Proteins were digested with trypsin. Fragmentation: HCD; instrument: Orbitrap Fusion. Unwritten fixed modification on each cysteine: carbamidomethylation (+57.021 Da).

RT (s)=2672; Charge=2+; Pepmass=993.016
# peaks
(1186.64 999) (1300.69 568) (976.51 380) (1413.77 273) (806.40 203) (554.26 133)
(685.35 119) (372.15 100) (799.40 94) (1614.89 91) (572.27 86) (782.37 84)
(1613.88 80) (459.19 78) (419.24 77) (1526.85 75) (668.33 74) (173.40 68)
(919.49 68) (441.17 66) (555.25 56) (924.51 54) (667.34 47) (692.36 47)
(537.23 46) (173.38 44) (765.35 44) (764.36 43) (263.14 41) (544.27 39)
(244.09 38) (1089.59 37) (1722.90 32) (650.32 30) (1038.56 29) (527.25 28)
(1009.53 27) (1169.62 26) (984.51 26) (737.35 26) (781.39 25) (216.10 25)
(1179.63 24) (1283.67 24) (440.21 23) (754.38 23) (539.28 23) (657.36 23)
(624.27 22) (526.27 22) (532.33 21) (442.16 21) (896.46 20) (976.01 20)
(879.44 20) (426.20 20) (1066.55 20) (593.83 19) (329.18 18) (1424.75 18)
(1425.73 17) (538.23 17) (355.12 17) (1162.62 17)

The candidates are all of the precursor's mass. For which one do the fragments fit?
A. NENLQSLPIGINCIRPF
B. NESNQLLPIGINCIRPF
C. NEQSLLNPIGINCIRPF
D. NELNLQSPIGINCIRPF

Candidate C.

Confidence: 0.99
Fragment ions: 263.14 -> y2+; 419.24 -> y3+; 532.33 -> y4+; 692.36 -> y5+; 806.40 -> y6+; 919.49 -> y7+; 976.51 -> y8+; 1089.59 -> y9+; 1186.64 -> y10+; 593.83 -> y10++; 1300.69 -> y11+; 1413.77 -> y12+; 1526.85 -> y13+; 1613.88 -> y14+; 244.09 -> b2+; 372.15 -> b3+; 459.19 -> b4+; 572.27 -> b5+; 685.35 -> b6+; 799.40 -> b7+; 1009.53 -> b9+; 1066.55 -> b10+; 1179.63 -> b11+; 1722.90 -> b15+; 1169.62 -> y10-NH3+; 1283.67 -> y11-NH3+; 355.12 -> b3-NH3+; 441.17 -> b4-H2O+; 442.16 -> b4-NH3+; 554.26 -> b5-H2O+; 667.34 -> b6-H2O+; 668.33 -> b6-NH3+; 781.39 -> b7-H2O+; 782.37 -> b7-NH3+; 1162.62 -> b11-NH3+; 216.10 -> a2+; 544.27 -> a5+; 657.36 -> a6+; 1038.56 -> a10+; 984.51 -> p-NH3++; 329.18 -> QSL internal; 1614.89 -> y14+ isotope